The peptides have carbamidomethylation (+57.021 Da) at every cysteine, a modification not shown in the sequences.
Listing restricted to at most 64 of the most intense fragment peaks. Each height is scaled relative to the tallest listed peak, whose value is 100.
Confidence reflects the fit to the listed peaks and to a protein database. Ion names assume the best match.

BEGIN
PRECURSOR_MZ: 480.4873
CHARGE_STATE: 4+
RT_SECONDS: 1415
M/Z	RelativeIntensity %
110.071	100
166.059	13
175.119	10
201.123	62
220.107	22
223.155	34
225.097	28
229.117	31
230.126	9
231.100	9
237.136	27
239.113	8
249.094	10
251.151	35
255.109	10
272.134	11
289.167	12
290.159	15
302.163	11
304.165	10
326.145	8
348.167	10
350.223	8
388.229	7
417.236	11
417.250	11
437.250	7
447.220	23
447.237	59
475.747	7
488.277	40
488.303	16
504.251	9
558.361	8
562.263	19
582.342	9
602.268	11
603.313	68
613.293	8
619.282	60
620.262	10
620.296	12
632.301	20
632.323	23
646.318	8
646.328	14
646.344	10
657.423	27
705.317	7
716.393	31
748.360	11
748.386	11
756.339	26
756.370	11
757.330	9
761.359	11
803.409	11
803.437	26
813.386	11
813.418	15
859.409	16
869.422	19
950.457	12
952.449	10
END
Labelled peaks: 110.071 H immonium | 175.119 y1 | 201.123 a2 | 229.117 b2 | 272.134 y2-NH3 | 289.167 y2 | 326.145 internal SHT | 350.223 internal LVH | 437.250 internal VHLS | 447.237 y4 | 562.263 y5 | 619.282 y6 | 756.339 y7 | 756.370 b14-H2O^2 | 869.422 y8
Proposed sequence: DLVHLSHTM(ox)LHGDGTNR (confident)
Modifications: oxidation on M9; Intensity explained: 36%; Backbone bonds with an ion: 8 of 16; Measured neutral mass: 1917.920 Da

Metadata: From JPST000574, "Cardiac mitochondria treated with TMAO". Sample species: Mus musculus. Sample conditions: run type: fraction series; material: cardiac mitochondria; extract: SDS-PAGE in-gel tryptic digest. Protease used: trypsin. The peptides were measured on TripleTOF 5600.